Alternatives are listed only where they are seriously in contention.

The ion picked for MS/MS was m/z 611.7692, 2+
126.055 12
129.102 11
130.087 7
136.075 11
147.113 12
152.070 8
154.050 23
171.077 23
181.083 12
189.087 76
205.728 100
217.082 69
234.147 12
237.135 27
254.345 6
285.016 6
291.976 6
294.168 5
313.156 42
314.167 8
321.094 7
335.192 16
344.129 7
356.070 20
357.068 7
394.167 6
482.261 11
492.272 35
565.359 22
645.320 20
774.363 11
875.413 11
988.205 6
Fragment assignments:
* 129.102 = y1-H2O
* 130.087 = y1-NH3
* 136.075 = immonium Y
* 147.113 = y1
* 189.087 = a2
* 217.082 = b2
* 234.147 = y2
* 335.192 = y3
* 482.261 = y4
* 645.320 = y5
* 774.363 = y6
* 875.413 = y7
Best candidate: SEMTEYFTSK (0.99)
Modifications: none | Calculated mass: 1221.5224 Da | Error: +1.2 ppm | Intensity explained: 41% | Cleavages seen: 8 of 9 | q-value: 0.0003 | Stretches of unproven order: S1-E2

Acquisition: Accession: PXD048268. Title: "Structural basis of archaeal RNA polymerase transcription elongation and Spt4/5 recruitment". Source organism: Pyrococcus furiosus. Sample conditions: material: His-tag affinity eluate from cell lysate; genotype: His-tagged rpoD (RNA polymerase subunit D); treatment: pulldown bait: His-tagged RNA polymerase; time: 12 hours growth; medium: half-strength SME with yeast extract, peptone, pyruvate; setting: 95 °C, anaerobic. Cleaved with trypsin. Mass spectrometer: Q Exactive HF.